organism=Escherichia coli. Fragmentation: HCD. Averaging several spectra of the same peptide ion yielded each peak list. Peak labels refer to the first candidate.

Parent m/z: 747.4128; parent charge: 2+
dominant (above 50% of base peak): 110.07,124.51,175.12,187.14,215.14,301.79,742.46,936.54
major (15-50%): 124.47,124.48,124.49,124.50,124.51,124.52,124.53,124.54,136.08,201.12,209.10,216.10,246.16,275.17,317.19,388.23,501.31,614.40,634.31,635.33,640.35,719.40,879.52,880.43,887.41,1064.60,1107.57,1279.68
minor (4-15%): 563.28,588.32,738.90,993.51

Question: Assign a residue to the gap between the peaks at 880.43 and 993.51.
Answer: The distance between the peaks is 113.08, which fits the residue mass of leucine or isoleucine (L/I), 113.08.

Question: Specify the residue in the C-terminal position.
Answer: The residue is arginine (R).

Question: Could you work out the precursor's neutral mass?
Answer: From (m/z − 1.00728) × 2 we get 1492.811 Da.

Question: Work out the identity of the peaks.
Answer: y1 +R = 175.12, y2 +A = 246.16, y3 +A = 317.19, y4 +A = 388.23, y5 +L = 501.31, y6 +I = 614.40, y7 +Q = 742.46, y8 +H = 879.52, y9 +G = 936.54, y10 +Q = 1064.60, y12 +SQ = 1279.68, y12^2 = 640.35, b2 +TL = 215.14, b8 = 880.43, b9 +I = 993.51, y11-17^2 = 588.32, a2 = 187.14, prec-17^2 = 738.90, int LS = 201.12, int SQ = 216.10, imm H = 110.07

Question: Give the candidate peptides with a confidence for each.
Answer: TLSQQGHQILAAAR
Conf.: 0.99
Other possibilities: none close

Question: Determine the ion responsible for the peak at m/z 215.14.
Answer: The ion b2 gives the peak at m/z 215.14; it corresponds to the first 2 residues (TL), charge 1+.

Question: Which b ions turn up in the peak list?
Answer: b2, b8 and b9.

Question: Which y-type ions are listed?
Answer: y1, y2, y3, y4, y5, y6, y7, y8, y9, y10 and y12.